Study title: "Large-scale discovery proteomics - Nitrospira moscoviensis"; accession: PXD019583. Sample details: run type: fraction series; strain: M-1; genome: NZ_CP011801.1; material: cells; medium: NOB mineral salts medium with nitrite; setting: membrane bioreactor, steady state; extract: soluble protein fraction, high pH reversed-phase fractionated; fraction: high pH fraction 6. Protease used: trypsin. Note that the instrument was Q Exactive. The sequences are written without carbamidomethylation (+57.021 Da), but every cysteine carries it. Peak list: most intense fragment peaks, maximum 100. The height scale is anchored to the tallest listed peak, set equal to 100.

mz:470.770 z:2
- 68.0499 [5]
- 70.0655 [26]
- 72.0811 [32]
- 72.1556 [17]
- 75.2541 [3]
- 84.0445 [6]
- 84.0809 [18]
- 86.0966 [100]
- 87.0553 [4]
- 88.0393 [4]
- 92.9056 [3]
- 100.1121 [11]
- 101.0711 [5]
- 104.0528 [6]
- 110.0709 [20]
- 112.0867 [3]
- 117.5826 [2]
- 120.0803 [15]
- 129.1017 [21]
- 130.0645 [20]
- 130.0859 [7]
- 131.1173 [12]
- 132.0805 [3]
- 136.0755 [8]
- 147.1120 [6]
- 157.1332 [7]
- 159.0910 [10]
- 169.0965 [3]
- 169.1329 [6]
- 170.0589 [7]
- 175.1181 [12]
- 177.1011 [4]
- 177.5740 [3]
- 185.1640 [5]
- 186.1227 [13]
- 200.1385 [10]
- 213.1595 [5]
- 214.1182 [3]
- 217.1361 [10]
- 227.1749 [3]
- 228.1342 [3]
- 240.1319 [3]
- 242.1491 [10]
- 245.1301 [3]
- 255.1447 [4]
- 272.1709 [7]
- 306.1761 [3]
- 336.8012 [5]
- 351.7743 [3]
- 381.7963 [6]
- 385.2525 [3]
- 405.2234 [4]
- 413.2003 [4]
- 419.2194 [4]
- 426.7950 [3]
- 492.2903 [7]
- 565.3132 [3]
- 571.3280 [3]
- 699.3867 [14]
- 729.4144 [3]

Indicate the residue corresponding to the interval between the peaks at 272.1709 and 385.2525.
The gap equals 113.0816 and corresponds to leucine or isoleucine (L/I), which has a residue mass of 113.0841.

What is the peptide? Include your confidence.
IQGAWLPR
Match confidence: 0.99
Other contenders: -

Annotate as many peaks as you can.
70.0655 is imm(P); 84.0445 is imm(Q-NH3); 86.0966 is imm(L/I); 101.0711 is imm(Q); 112.0867 is imm(R-NH3); 159.0910 is imm(W); 175.1181 is y1+; 242.1491 is b2+; 255.1447 is y2-NH3+; 272.1709 is y2+; 385.2525 is y3+; 571.3280 is y4+; 699.3867 is y6+

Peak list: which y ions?
y1, y2, y3, y4 and y6.

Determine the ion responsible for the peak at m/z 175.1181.
Ion: y1+. m/z: 175.1181. Corresponds to the last residue (R), charge 1+.